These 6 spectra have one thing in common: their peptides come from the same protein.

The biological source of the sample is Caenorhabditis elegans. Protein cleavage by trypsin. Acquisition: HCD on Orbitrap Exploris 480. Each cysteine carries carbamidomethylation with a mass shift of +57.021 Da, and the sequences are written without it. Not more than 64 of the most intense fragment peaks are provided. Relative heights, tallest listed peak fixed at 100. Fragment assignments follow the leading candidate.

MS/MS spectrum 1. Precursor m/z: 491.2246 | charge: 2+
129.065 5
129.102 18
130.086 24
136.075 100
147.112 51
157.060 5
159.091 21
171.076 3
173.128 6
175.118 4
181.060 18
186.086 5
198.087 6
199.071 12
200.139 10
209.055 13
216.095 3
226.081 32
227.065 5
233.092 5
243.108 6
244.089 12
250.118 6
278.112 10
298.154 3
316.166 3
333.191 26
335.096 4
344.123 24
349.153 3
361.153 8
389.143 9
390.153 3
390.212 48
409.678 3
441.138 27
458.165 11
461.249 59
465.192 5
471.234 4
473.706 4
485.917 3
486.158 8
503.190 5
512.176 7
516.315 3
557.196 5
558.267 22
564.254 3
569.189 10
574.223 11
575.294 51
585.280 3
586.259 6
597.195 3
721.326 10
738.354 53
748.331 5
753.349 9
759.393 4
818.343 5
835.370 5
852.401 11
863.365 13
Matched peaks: 147.112 is y1, 333.191 is y2, 390.212 is y3, 461.249 is y4, 575.294 is y5, 738.354 is y6, 852.401 is y7, 244.089 is b2, 129.102 is y1-H2O, 130.086 is y1-NH3, 316.166 is y2-NH3, 558.267 is y5-NH3, 721.326 is y6-NH3, 835.370 is y7-NH3, 226.081 is b2-H2O, 227.065 is b2-NH3, 389.143 is b3-H2O, 503.190 is b4-H2O, 574.223 is b5-H2O, 216.095 is a2, 129.065 is internal-AG, 186.086 is internal-NA, 243.108 is internal-NAG, 250.118 is internal-NY-CO, 278.112 is internal-NY, 136.075 is imm(Y), 159.091 is imm(W)
First choice: ENYNAGWK (confident)

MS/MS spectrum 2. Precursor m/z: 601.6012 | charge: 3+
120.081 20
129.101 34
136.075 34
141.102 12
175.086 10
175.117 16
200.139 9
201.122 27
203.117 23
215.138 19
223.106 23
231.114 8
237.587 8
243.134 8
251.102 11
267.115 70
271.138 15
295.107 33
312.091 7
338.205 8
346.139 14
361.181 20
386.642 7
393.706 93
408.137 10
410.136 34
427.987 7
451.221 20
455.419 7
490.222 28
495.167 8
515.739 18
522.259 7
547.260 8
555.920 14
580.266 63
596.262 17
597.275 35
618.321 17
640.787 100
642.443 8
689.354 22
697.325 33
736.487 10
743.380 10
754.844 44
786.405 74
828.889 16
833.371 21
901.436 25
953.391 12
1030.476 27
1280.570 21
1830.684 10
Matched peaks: 175.117 is y1, 361.181 is y3, 490.222 is y4, 618.321 is y5, 689.354 is y6, 786.405 is y7, 393.706 is y7(2+), 901.436 is y8, 451.221 is y8(2+), 1030.476 is y9, 515.739 is y9(2+), 597.275 is y10(2+), 1280.570 is y11, 640.787 is y11(2+), 697.325 is y12(2+), 754.844 is y13(2+), 295.107 is b2, 410.136 is b3, 346.139 is b3-CH4SO, 267.115 is a2, 580.266 is precursor-CH4SO(3+), 200.139 is internal-AK, 201.122 is internal-IS, 223.106 is internal-SY-CO, 251.102 is internal-SY, 408.137 is internal-YED, 495.167 is internal-SYED, 120.081 is imm(F), 136.075 is imm(Y)
First choice: M[+15.9949]FDISYEDPAKEGER (confident)

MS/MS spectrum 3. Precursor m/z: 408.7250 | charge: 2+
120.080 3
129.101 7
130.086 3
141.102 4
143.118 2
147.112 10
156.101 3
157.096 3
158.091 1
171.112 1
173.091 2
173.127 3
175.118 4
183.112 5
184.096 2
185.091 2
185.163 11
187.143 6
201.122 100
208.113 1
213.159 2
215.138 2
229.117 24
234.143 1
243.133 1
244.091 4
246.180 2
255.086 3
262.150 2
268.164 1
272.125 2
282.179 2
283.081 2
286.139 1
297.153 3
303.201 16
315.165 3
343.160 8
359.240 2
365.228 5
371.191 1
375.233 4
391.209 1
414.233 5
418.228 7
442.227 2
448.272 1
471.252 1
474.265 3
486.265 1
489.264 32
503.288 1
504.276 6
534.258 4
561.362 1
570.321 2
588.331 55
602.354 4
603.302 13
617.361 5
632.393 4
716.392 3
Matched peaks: 147.112 is y1, 246.180 is y2, 303.201 is y3, 418.228 is y4, 489.264 is y5, 588.331 is y6, 229.117 is b2, 129.101 is y1-H2O, 130.086 is y1-NH3, 471.252 is y5-H2O, 570.321 is y6-H2O, 201.122 is a2, 143.118 is internal-VA-CO, 157.096 is internal-GV, 171.112 is internal-VA, 185.163 is internal-LV-CO, 213.159 is internal-LV, 244.091 is internal-ADG, 272.125 is internal-DGV, 286.139 is internal-VAD, 343.160 is internal-VADG
First choice: DLVADGVK (confident)

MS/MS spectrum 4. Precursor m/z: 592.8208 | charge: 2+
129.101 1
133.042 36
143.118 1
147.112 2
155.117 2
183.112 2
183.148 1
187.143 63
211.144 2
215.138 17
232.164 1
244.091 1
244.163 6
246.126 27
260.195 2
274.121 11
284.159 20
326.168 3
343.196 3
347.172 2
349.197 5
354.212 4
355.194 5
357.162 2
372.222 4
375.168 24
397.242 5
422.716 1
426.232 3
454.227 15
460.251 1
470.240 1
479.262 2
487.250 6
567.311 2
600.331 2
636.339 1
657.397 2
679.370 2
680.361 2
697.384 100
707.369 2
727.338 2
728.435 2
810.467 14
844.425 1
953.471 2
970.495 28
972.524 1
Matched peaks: 147.112 is y1, 244.163 is y2, 372.222 is y3, 487.250 is y4, 600.331 is y5, 697.384 is y6, 349.197 is y6(2+), 810.467 is y7, 970.495 is y8, 215.138 is b2, 375.168 is b3, 129.101 is y1-H2O, 354.212 is y3-H2O, 355.194 is y3-NH3, 679.370 is y6-H2O, 680.361 is y6-NH3, 953.471 is y8-NH3, 470.240 is b4-H2O, 187.143 is a2, 347.172 is a3, 183.148 is internal-IP-CO, 211.144 is internal-IP, 244.091 is internal-DQ, 246.126 is internal-LC-CO, 274.121 is internal-LC, 326.168 is internal-PLD, 454.227 is internal-PLDQ, 133.042 is imm(C(cam))
First choice: TLCIPLDQPK (confident)

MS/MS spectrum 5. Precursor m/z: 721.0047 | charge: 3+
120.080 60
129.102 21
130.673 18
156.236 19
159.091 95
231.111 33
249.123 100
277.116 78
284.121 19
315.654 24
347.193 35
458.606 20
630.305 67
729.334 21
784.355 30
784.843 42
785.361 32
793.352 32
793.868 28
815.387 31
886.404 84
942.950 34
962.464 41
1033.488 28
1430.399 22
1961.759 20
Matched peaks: 347.193 is y3, 630.305 is y6, 315.654 is y6(2+), 815.387 is y8, 962.464 is y9, 1033.488 is y10, 729.334 is y14(2+), 793.352 is y15(2+), 886.404 is y16(2+), 942.950 is y17(2+), 277.116 is b2, 129.102 is y1-H2O, 784.355 is y15-H2O(2+), 784.843 is y15-NH3(2+), 249.123 is a2, 284.121 is internal-PAD, 120.080 is imm(F), 159.091 is imm(W)
First choice: EFLWQEGHTAFANPADAEK (confident)

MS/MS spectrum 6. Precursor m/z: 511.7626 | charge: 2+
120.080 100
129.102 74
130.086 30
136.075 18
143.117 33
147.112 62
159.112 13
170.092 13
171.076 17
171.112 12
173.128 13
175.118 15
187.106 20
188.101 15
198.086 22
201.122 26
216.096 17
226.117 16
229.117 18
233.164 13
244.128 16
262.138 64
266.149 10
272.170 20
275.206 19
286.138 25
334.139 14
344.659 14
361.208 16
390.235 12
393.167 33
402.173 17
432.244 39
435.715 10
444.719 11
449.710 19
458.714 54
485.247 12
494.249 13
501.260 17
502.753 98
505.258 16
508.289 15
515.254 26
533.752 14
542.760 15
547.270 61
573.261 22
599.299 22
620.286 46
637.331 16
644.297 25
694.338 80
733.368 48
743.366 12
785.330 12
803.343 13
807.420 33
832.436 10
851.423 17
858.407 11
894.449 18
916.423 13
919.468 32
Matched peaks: 147.112 is y1, 262.138 is y2, 361.208 is y3, 432.244 is y4, 547.270 is y5, 694.338 is y6, 807.420 is y7, 894.449 is y8, 216.096 is b2, 129.102 is y1-H2O, 130.086 is y1-NH3, 244.128 is y2-H2O, 198.086 is b2-H2O, 573.261 is b5-H2O, 644.297 is b6-H2O, 743.366 is b7-H2O, 188.101 is a2, 502.753 is precursor-H2O(2+), 143.117 is internal-AV-CO, 171.112 is internal-AV, 173.128 is internal-SL-CO, 201.122 is internal-SL, 286.138 is internal-DAV, 334.139 is internal-FDA, 120.080 is imm(F)
First choice: QSLFDAVDK (confident)

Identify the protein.
proline--tRNA ligase (pars-1, Q22620).

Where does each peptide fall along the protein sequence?
EFLWQEGHTAFANPADAEK (241-259), MFDISYEDPAKEGER (326-340), QSLFDAVDK (392-400), DLVADGVK (404-411), ENYNAGWK (418-425), TLCIPLDQPK (546-555).

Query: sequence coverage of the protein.
That is 69 of 581 residues, so 12%.